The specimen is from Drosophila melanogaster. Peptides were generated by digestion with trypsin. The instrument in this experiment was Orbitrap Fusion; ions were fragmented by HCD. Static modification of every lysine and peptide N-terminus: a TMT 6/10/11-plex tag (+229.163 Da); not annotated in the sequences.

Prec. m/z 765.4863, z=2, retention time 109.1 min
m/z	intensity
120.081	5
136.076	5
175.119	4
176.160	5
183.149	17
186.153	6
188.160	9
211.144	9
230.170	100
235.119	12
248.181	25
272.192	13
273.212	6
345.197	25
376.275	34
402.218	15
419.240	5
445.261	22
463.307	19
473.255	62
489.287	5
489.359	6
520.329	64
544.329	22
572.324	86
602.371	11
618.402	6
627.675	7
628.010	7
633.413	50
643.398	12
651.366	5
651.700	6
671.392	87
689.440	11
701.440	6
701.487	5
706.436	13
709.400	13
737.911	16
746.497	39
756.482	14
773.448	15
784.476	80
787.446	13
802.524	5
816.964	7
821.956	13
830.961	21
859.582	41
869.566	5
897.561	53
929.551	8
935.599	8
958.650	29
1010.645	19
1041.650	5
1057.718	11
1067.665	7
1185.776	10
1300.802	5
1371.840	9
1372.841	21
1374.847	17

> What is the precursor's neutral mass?
(m/z − 1.00728) × 2 = 1528.958 Da.

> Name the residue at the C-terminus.
The residue is lysine (K).

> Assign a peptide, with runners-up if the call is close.
1) DGAVVLLLGSK [0.99]

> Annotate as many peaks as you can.
whole tag (230.17) | b5 (671.39) | b4 (572.32) | b6 (784.48) | y3 (520.33) | b3 (473.26) | b7 (897.56) | y4 (633.41) | y6 (859.58) | y5 (746.50) | y1 (376.28) | y7 (958.65) | b1 (345.20) | a3 (445.26) | a4 (544.33) | b8 (1010.65) | y2 (463.31) | b2 (402.22) | precursor-H2O++ (756.48) | a5 (643.40) | y8 (1057.72) | y10 (1185.78) | b9 (1067.67) | a7 (869.57)

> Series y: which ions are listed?
y1, y2, y3, y4, y5, y6, y7, y8 and y10.

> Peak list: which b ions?
b1, b2, b3, b4, b5, b6, b7, b8 and b9.